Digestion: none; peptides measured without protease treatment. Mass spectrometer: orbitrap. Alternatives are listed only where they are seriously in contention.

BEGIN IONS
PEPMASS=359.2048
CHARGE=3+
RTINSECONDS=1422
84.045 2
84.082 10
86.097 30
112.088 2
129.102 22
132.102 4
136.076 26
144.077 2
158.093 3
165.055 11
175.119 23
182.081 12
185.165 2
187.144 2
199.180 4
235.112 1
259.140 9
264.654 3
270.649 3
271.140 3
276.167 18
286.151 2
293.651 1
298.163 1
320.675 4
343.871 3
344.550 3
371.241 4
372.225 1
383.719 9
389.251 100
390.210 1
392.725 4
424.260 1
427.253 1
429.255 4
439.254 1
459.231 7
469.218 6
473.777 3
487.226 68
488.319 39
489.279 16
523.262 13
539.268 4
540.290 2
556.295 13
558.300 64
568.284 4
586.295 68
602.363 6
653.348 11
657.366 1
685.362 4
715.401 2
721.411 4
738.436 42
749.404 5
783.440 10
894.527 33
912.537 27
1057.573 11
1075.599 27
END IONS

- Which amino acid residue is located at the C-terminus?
  That is tyrosine (Y).

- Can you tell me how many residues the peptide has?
  A total of 8 residues.

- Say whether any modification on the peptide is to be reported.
  Modifications to report: none.

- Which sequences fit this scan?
    RRNEPIKY, 99%

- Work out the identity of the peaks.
  182.081 = y(1) +Y | 427.253 = b(3) +RRN | 556.295 = b(4) +E | 653.348 = b(5) +P | 383.719 = b(6)++ +I | 894.527 = b(7) +K | 539.268 = b(4)-NH3 | 749.404 = b(6)-NH3 | 439.254 = b(7)-NH3++ | 1075.599 = prec | 84.045 = immonium E-H2O | 84.082 = immonium K-NH3 | 86.097 = immonium L/I | 112.088 = immonium R-NH3 | 136.076 = immonium Y
Apparently also in the isolation window: ERSNVVITR (3+), giving 175.119 = y(1) | 276.167 = y(2) | 286.151 = b(2) | 389.251 = y(3) | 487.226 = b(4) | 488.319 = y(4) | 586.295 = b(5) | 685.362 = b(6)